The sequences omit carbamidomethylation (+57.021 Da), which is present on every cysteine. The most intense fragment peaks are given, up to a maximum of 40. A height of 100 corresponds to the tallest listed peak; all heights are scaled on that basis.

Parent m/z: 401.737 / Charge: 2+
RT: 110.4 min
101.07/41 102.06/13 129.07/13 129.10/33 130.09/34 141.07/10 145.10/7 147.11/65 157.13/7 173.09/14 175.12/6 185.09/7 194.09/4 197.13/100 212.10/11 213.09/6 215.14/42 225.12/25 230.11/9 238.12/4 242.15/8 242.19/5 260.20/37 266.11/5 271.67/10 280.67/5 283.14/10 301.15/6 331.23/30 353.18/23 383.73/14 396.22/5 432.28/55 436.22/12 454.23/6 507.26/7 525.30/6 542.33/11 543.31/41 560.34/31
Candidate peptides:
  ELQTALK | confident
Elemental formula: C35H63N9O12
Intensity explained: 74%
Stretches of unproven order: E1-L2
Peak labels:
101.07/41 [imm. Q] 102.06/13 [a(1)+] 129.07/13 [none] 129.10/33 [y(1)-H2O+] 130.09/34 [y(1)-NH3+] 141.07/10 [none] 145.10/7 [int(TA-CO)] 147.11/65 [y(1)+] 157.13/7 [none] 173.09/14 [int(TA)] 175.12/6 [none] 185.09/7 [none] 194.09/4 [none] 197.13/100 [none] 212.10/11 [int(QT-H2O)] 213.09/6 [none] 215.14/42 [a(2)+] 225.12/25 [b(2)-H2O+] 230.11/9 [int(QT)] 238.12/4 [none] 242.15/8 [int(LQ)] 242.19/5 [y(2)-H2O+] 260.20/37 [y(2)+] 266.11/5 [none] 271.67/10 [y(5)-H2O++] 280.67/5 [y(5)++] 283.14/10 [int(QTA-H2O)] 301.15/6 [int(QTA)] 331.23/30 [y(3)+] 353.18/23 [b(3)-H2O+] 383.73/14 [none] 396.22/5 [none] 432.28/55 [y(4)+] 436.22/12 [none] 454.23/6 [b(4)-H2O+] 507.26/7 [none] 525.30/6 [none] 542.33/11 [y(5)-H2O+] 543.31/41 [y(5)-NH3+] 560.34/31 [y(5)+]

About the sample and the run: The biological source of the sample is Brugia malayi. Recorded for this sample: material: whole worms; time: adult male; treatment: PNGase F deglycosylation in 18O water; extract: total tryptic peptides (no enrichment). For digestion, trypsin was used. Instrument = Q Exactive.